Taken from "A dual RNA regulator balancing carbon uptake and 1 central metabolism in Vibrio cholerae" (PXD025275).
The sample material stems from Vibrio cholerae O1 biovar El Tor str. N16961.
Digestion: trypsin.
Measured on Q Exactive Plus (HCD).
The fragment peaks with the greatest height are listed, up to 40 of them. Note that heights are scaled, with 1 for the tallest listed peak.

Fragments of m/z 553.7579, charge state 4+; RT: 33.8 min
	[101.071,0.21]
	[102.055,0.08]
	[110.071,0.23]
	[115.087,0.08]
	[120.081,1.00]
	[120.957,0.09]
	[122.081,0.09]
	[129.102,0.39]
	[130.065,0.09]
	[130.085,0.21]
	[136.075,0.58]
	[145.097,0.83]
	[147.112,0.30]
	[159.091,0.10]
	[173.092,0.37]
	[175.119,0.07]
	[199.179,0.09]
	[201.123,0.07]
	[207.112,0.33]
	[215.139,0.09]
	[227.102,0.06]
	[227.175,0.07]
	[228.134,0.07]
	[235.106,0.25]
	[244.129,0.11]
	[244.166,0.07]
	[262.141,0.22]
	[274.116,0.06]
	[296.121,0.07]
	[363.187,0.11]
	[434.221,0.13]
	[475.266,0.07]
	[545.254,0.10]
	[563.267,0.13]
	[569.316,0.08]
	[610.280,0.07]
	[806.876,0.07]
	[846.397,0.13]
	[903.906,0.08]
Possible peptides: {"TAAYGHFGREEFPWEATDK": "99%"}
Modifications: none; Monoisotopic mass: 2211.0021 Da; Bond coverage: 9 of 18; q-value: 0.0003; Residues whose order the peaks leave open: T1-A2, Y4-E11, P13-W14
Fragment matches: 120.081 = imm(F) | 145.097 = a(2)+ | 136.075 = imm(Y) | 129.102 = y(1)-H2O+ | 173.092 = b(2)+ | 207.112 = internal AY-CO | 147.112 = y(1)+ | 235.106 = internal AY | 110.071 = imm(H) | 262.141 = y(2)+ | 130.085 = y(1)-NH3+ | 563.267 = y(5)+ | 846.397 = y(7)+ | 434.221 = y(4)+ | 244.129 = b(3)+ | 363.187 = y(3)+ | 159.091 = imm(W) | 545.254 = y(5)-H2O+ | 102.055 = imm(E) | 610.280 = b(11)++